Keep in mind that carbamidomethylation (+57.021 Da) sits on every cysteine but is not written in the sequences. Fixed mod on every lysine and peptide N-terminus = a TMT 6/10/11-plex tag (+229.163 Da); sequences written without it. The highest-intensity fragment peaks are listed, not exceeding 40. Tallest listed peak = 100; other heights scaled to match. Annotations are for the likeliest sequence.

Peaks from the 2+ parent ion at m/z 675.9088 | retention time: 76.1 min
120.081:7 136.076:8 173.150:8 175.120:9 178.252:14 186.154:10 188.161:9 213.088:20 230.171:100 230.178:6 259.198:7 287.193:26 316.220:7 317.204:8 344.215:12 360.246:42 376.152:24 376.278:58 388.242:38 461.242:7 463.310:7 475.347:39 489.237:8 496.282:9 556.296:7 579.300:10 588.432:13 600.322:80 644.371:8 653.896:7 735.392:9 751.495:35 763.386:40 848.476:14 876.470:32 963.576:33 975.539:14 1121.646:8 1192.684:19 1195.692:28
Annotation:
- 136.076: imm. Y
- 213.088: internal PD
- 230.171: whole tag
- 259.198: a1
- 287.193: b1
- 360.246: a2
- 376.152: internal PDY
- 376.278: y1
- 388.242: b2
- 475.347: y2
- 489.237: internal PDYI
- 588.432: y3
- 600.322: b4
- 735.392: a5
- 751.495: y4
- 763.386: b5
- 848.476: a6
- 876.470: b6
- 963.576: y6
- 975.539: b7
Best candidate: GTPDYIVK (confidence 99%)
Mods: only the fixed ones | Monoisotopic mass: 1349.7960 Da | Error: +5.2 ppm | Neutral mass: 1349.803 Da

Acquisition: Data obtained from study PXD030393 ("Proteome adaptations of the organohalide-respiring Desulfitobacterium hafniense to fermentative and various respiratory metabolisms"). The sample comes from Desulfitobacterium hafniense DCB-2. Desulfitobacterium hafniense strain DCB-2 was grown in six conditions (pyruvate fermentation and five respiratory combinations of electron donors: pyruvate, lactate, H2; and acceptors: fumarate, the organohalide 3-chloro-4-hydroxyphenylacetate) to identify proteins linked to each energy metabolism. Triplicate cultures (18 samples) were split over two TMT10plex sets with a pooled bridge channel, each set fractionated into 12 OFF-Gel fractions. The proteins had been digested by trypsin. Tandem mass spectra were obtained on Orbitrap Fusion Lumos by means of HCD fragmentation.